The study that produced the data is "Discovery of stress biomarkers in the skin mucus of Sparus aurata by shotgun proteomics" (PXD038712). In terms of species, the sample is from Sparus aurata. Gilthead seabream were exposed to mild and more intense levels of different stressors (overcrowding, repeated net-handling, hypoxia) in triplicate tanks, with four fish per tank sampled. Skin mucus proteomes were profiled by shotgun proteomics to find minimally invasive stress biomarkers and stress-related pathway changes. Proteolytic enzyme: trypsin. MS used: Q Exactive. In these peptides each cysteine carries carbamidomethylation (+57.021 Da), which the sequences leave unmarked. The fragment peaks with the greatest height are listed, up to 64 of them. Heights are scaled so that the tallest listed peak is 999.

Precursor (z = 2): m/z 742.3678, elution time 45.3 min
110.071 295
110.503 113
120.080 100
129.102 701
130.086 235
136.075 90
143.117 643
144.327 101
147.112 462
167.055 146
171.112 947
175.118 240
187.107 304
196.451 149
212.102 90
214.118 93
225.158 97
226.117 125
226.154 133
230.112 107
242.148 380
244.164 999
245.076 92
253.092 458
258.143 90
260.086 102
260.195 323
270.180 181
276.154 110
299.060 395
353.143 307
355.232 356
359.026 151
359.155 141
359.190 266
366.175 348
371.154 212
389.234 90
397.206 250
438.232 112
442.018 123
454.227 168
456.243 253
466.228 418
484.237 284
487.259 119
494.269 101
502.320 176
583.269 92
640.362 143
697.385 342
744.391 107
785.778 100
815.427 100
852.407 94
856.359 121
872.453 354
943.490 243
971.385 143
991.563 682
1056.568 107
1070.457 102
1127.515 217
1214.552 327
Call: AVVSGDEEGPAIDPK
Match probability: 99%
PTMs: none
Elemental formula: C63H102N16O25
Theoretical neutral mass: 1482.7202 Da
Precursor error: +0.6 ppm
Bond coverage: 8 of 14
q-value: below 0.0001
Taxon: Sparus aurata
Order not fixed by the main ion series: A1-V2, G5-E8, P10-I12
Assigned peaks:
  147.112 y1
  244.164 y2
  359.190 y3
  640.362 y6
  697.385 y7
  1127.515 y11
  1214.552 y12
  171.112 b2
  270.180 b3
  129.102 y1-H2O
  130.086 y1-NH3
  226.154 y2-H2O
  143.117 a2
  226.117 internal GPA
  260.086 internal SGD
  359.155 internal VSGD
  397.206 internal PAID